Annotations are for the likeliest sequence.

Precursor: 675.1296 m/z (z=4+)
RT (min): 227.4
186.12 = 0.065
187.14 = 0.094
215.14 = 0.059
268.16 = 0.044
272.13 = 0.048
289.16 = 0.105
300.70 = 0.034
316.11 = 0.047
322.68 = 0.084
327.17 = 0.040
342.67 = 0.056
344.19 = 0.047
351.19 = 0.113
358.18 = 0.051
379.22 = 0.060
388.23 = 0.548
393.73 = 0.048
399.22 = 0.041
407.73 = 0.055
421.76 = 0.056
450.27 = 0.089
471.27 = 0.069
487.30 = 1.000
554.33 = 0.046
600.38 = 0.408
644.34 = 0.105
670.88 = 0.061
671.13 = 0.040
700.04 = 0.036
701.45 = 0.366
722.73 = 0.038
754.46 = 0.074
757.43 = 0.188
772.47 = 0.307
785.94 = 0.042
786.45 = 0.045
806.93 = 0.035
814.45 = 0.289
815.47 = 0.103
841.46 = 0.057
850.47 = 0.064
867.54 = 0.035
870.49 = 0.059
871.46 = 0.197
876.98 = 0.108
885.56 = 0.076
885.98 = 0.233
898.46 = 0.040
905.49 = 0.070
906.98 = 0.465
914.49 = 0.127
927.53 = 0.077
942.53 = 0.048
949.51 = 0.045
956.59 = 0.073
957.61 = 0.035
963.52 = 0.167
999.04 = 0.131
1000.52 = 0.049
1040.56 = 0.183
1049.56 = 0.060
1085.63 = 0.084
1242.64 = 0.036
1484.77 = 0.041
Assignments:
487.30,y4
388.23,y3
906.98,b16++
600.38,y5
772.47,y7
814.45,b7
885.98,y16++
871.46,b15++
1040.56,b19-H2O++
963.52,b17++
999.04,b18++
351.19,b6++
876.98,y16-H2O++
289.16,y2
187.14,int(TL-CO)
1085.63,y10
927.53,b8
885.56,y8
754.46,y7-H2O
956.59,y9
471.27,int(PLM(ox)I)
850.47,y15++
670.88,precursor-NH3++++
1049.56,b19++
215.14,int(TL)
841.46,y15-H2O++
342.67,b6-NH3++
407.73,b7++
358.18,int(PLM(ox))
272.13,y2-NH3
942.53,y17++
344.19,b3
316.11,int(AED)
554.33,b5
786.45,a7
785.94,y14++
1484.77,b13
399.22,b7-NH3++
898.46,b16-NH3++
671.13,precursor-NH3++++ isotope
327.17,b3-NH3
700.04,b19+++
1242.64,b11
867.54,y8-H2O
806.93,b14++
300.70,y5++
Best candidate: TGK(cam)PLM(ox)IIAEDIEKEALATLVVNR (prob. 55%); alternatively (cam)-TGKPLM(ox)IIAEDIEKEALATLVVNR (prob. 10%); alternatively none of these (prob. 35%)
These differ only in where the modification sits.

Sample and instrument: The sample: organism: Synechococcus; treatment: cyanophage infection. The peptides result from digestion with trypsin. MS instrument: Q Exactive | fragmentation: HCD.